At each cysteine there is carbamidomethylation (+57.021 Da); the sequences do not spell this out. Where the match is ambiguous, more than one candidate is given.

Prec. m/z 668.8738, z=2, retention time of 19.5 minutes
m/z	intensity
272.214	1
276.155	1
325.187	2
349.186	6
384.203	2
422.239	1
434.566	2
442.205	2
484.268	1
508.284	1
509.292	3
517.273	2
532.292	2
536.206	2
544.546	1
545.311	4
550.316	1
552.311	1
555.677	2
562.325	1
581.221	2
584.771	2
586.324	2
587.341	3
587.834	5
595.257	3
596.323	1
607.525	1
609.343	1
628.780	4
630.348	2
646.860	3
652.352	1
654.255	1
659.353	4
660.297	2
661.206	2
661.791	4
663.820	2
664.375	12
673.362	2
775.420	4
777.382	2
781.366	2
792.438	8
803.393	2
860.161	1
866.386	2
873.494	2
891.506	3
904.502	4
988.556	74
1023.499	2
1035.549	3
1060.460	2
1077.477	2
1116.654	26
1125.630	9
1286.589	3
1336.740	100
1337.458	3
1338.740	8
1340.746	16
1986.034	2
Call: YGKPVQGVAYVR
Reliability: 99%
Could also be: none found
Mods: none
Cleavages seen: 8 of 11
Neutral mass: 1335.733 Da
Termini: one end was not made by the enzyme
Peak assignments:
m/z 325.187: int(PVQ)
m/z 349.186: b3
m/z 508.284: y4
m/z 532.292: b10(2+)
m/z 545.311: b5
m/z 550.316: y10-NH3(2+)
m/z 552.311: int(PVQGVA)
m/z 587.341: y11(2+)
m/z 664.375: y6
m/z 673.362: b6
m/z 775.420: y7-NH3
m/z 792.438: y7
m/z 891.506: y8
m/z 988.556: y9
m/z 1116.654: y10
m/z 1336.740: precursor

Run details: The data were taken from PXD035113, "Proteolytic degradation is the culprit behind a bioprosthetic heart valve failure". The sample was prepared from Homo sapiens. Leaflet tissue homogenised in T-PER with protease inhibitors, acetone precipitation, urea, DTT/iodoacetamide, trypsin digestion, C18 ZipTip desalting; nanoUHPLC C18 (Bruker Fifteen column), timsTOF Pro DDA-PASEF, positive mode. Protein digestion was performed with trypsin.